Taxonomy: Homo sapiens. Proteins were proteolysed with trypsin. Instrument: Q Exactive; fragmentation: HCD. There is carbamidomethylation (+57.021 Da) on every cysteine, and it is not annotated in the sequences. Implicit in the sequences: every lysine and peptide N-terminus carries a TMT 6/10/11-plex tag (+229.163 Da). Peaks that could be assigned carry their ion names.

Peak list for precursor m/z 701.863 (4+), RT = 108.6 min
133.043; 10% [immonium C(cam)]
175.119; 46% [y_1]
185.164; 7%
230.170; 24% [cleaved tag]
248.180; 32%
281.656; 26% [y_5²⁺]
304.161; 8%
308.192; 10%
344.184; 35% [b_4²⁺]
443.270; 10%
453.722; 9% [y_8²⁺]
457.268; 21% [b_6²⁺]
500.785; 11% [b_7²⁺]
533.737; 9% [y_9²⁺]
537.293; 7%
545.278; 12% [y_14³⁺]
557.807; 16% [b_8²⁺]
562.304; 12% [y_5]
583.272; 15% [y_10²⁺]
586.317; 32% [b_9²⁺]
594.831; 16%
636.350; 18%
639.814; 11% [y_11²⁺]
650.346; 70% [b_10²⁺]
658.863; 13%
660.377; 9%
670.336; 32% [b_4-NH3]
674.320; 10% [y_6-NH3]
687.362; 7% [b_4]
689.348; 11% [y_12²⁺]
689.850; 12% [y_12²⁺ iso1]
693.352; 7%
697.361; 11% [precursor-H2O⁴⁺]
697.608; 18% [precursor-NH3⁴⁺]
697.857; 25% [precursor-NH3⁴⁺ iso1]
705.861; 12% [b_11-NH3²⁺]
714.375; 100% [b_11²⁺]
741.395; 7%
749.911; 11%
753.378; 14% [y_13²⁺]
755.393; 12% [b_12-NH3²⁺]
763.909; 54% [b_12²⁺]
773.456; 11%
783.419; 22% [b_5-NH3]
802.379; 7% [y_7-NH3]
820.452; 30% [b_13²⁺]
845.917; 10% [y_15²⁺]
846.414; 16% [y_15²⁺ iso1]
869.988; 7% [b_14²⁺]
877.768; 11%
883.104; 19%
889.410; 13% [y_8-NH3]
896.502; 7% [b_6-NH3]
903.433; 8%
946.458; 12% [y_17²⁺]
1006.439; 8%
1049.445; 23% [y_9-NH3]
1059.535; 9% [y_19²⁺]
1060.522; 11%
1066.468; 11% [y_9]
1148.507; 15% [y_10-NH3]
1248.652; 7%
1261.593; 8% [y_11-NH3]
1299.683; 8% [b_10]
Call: GERDILSNGQQVLVCSQEGSSRR
Confidence: very high
Close rivals: none in contention
Modifications: only the fixed ones; Molecular formula: C110[13C]4H195N38[15N]O41S; Theoretical neutral mass: 2803.4198 Da; From protein: ATP-dependent (S)-NAD(P)H-hydrate dehydratase (NAXD, Q8IW45); Position in protein: 247-269; Neutral mass: 2803.423 Da